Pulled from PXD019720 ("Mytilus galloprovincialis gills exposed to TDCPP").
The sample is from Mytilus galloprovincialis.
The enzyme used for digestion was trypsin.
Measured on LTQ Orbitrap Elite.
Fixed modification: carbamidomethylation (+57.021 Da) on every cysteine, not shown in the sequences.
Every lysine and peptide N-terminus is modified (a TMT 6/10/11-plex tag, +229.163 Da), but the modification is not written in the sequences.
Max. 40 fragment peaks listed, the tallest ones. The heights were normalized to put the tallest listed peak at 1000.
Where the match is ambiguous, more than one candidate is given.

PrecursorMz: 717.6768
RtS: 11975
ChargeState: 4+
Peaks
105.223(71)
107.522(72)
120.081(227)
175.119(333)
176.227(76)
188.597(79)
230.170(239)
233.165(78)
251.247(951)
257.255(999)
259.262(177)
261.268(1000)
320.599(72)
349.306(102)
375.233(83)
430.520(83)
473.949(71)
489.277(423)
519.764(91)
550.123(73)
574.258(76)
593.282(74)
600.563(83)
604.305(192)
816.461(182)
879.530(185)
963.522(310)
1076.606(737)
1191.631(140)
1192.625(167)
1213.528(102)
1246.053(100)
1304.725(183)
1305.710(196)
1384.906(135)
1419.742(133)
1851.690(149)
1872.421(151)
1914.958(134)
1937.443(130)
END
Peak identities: 175.119 [y1] | 375.233 [y3] | 489.277 [y4] | 604.305 [y5] | 816.461 [y7] | 963.522 [y8] | 1076.606 [y9] | 1191.631 [y10] | 1304.725 [y11] | 1419.742 [y12] | 879.530 [b3] | 120.081 [imm. F] | 230.170 [cleaved tag] | 1192.625 [y10 13C]
ID: KYEVLKDLDLFVLDNSIR (confidence 0.99)
Formula: C124[13C]12H222N27[15N]3O36; Mass error: +0.1 ppm; Matched intensity: 40%; Source protein: EF-hand domain-containing protein (MGAL_10B074860, A0A8B6GHU1); Protein positions: 27-44; Species: Mytilus galloprovincialis; Measured neutral mass: 2866.678 Da; Order not shown by the fragments: K1-E3, V4-K6, V12-L13, S16-I17